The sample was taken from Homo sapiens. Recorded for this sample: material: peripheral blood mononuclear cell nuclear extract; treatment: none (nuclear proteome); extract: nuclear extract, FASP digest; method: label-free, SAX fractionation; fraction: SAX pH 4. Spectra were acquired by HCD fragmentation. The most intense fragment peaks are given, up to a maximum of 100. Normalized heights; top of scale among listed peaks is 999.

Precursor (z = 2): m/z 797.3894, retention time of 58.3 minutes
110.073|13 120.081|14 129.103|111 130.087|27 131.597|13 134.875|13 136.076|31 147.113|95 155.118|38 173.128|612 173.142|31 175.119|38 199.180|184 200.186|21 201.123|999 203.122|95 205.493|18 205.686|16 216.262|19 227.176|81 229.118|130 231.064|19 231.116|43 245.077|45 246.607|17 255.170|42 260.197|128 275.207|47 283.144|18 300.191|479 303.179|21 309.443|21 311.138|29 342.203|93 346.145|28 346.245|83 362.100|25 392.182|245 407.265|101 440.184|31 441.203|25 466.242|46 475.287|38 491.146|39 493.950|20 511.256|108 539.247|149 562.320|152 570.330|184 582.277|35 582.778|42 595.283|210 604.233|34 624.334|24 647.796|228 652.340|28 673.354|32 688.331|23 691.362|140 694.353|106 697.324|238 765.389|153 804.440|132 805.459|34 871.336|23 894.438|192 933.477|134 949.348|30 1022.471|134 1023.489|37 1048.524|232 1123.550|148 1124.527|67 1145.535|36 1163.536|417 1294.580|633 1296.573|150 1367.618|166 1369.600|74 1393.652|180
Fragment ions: y1-H2O at 129.103, y1-NH3 at 130.087, y1 at 147.113, a2 at 173.128, b2 at 201.123, int(VM-CO) at 203.122, int(VM) at 231.116, int(DE) at 245.077, y2 at 275.207, b3 at 300.191, int(VMD) at 346.145, y3 at 346.245, int(MDD) at 362.100, y4 at 475.287, int(MDDE) at 491.146, y5 at 562.320, y10++ at 582.277, y10++ 13C at 582.778, y11++ at 647.796, y6-H2O at 673.354, y12-H2O++ at 688.331, y6 at 691.362, y12++ at 697.324, y7 at 804.440, y9 at 1048.524, y10-H2O at 1145.535, y10 at 1163.536, y11 at 1294.580, y12 at 1393.652
Likeliest peptide: SLVMDDEIESEAKK (secure)
PTMs: none; Molecular formula: C66H112N16O27S; Monoisotopic mass: 1592.7604 Da; Cleavages seen: 11 of 13; Organism: Homo sapiens